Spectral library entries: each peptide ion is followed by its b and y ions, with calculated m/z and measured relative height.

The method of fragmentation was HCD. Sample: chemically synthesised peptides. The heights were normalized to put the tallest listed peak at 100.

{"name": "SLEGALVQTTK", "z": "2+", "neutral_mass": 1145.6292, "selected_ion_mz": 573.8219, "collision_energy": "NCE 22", "mz_array": [147.113, 201.123, 248.160, 330.166, 349.208, 387.187, 458.225, 473.764, 477.267, 530.306, 571.309, 576.335, 670.377, 689.419, 760.456, 798.436, 817.478, 946.520], "intensity_array": [5, 75, 6, 24, 13, 5, 11, 24, 24, 6, 10, 39, 7, 38, 15, 2, 88, 100], "assignment": ["y1", "b2", "y2", "b3", "y3", "b4", "b5", "y9++", "y4", "y10++", "b6", "y5", "b7", "y6", "y7", "b8", "y8", "y9"]}

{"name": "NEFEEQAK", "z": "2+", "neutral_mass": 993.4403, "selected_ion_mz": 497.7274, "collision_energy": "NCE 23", "mz_array": [147.113, 218.150, 244.093, 346.208, 376.185, 391.161, 440.706, 475.251, 520.204, 604.294, 649.246, 751.362, 848.342, 880.405], "intensity_array": [4, 4, 48, 4, 3, 9, 3, 12, 2, 28, 1, 100, 1, 4], "assignment": ["y1", "y2", "b2", "y3", "y6++", "b3", "y7++", "y4", "b4", "y5", "b5", "y6", "b7", "y7"]}

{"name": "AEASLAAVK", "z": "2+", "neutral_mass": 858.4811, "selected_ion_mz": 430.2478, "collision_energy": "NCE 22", "mz_array": [147.113, 201.087, 246.181, 272.124, 294.689, 317.218, 330.208, 359.156, 388.255, 394.729, 501.340, 588.372, 659.409, 788.451], "intensity_array": [6, 60, 3, 9, 1, 5, 1, 2, 7, 3, 5, 21, 100, 6], "assignment": ["y1", "b2", "y2", "b3", "y6++", "y3", "y7++", "b4", "y4", "y8++", "y5", "y6", "y7", "y8"]}

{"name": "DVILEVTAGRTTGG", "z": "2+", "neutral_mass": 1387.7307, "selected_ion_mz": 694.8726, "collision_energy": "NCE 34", "mz_array": [133.061, 215.103, 234.108, 328.187, 335.156, 360.685, 441.271, 491.257, 548.279, 570.313, 619.316, 669.382, 720.363, 770.429, 819.432, 948.474, 1054.589, 1061.559, 1155.637, 1174.643], "intensity_array": [3, 83, 4, 92, 2, 1, 21, 8, 54, 17, 44, 3, 100, 2, 73, 73, 5, 47, 2, 8], "assignment": ["y2", "b2", "y3", "b3", "y4", "y8++", "b4", "y5", "y6", "b5", "y7", "b6", "y8", "b7", "y9", "y10", "b10", "y11", "b11", "y12"]}

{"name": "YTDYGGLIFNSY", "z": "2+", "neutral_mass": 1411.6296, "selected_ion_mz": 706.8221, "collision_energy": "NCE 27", "mz_array": [182.081, 265.118, 269.113, 380.145, 383.156, 530.225, 543.209, 600.230, 643.309, 657.251, 770.336, 883.420, 1030.488, 1144.531, 1231.563], "intensity_array": [89, 33, 100, 39, 35, 30, 6, 5, 22, 13, 61, 60, 17, 8, 10], "assignment": ["y1", "b2", "y2", "b3", "y3", "y4", "b4", "b5", "y5", "b6", "b7", "b8", "b9", "b10", "b11"]}